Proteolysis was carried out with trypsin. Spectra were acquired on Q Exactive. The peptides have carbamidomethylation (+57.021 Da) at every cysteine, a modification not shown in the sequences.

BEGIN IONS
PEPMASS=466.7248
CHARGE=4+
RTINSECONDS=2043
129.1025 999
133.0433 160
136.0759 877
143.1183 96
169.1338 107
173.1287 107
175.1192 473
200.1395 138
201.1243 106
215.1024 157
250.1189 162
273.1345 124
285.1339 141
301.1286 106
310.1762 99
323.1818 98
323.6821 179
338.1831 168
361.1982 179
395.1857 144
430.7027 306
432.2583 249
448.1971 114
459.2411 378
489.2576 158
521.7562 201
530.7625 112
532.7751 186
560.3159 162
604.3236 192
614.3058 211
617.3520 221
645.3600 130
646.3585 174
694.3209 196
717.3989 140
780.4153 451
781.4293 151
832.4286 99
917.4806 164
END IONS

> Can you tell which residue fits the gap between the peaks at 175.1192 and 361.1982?
A gap of 186.0790 fits tryptophan (W), residue mass 186.0793.

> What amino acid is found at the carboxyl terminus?
The residue is arginine (R).

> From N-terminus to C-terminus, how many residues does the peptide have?
Residues: 13.

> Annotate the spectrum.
{"175.1192": "y1", "361.1982": "y2", "489.2576": "y3", "617.3520": "y4", "780.4153": "y5", "917.4806": "y6", "459.2411": "y6 2+", "532.7751": "y7 2+", "614.3058": "y8 2+", "694.3209": "y9 2+", "200.1395": "b2", "273.1345": "int. HY-CO", "285.1339": "int. FH", "301.1286": "int. HY", "448.1971": "int. YFH", "133.0433": "C(cam) immonium", "136.0759": "Y immonium"}

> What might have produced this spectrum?
AKNYCYFHYKQWR
Confidence: 99%
Competing matches: none

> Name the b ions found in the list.
b2.

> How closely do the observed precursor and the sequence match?
The theoretical value, m/z 466.7241, yields a relative error of +1.4 ppm.